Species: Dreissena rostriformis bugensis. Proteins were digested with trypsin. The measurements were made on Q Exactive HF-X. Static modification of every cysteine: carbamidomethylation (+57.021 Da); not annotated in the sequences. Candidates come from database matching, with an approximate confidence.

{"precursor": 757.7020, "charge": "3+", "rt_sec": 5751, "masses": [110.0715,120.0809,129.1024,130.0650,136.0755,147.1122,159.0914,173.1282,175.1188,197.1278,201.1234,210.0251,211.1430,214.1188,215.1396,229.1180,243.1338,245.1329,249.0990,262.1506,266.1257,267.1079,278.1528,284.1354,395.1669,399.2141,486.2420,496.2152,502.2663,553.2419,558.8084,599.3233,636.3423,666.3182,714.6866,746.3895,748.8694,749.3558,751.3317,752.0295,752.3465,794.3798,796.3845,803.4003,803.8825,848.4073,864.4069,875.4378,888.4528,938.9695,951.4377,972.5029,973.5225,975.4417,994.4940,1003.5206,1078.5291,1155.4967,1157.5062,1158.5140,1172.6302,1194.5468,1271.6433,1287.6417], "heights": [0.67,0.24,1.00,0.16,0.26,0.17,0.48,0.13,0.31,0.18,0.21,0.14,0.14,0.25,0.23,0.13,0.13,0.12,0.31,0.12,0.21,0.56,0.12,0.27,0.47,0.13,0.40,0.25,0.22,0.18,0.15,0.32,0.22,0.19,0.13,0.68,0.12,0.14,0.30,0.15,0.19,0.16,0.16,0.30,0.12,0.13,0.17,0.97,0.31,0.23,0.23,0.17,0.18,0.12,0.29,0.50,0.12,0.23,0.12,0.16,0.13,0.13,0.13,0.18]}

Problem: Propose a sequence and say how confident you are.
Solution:
#1 (ac)-SHQTGITASDDLKEFLSHSR (secure, 99%)

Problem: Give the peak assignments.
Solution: {"y7": 875.4378, "y6": 746.3895, "immonium H": 110.0715, "b2": 267.1079, "y8": 1003.5206, "b3": 395.1669, "y4": 486.2420, "y5": 599.3233, "b2-18": 249.0990, "y1": 175.1188, "y16(2+)": 888.4528, "y14(2+)": 803.4003, "y18-17(2+)": 994.4940, "b4": 496.2152, "immonium F": 120.0809, "y17(2+)": 938.9695, "internal-IT": 215.1396, "b11": 1155.4967, "y8(2+)": 502.2663, "internal-HQ": 266.1257, "internal-LS": 201.1234, "b6": 666.3182, "b5": 553.2419, "internal-IT-18": 197.1278, "y14-18(2+)": 794.3798, "parent-17(3+)": 752.0295, "y9(2+)": 558.8084, "b7-18": 749.3558, "y3": 399.2141, "internal-DL": 229.1180, "y19(3+)": 714.6866, "internal-LS-28": 173.1282, "y2": 262.1506}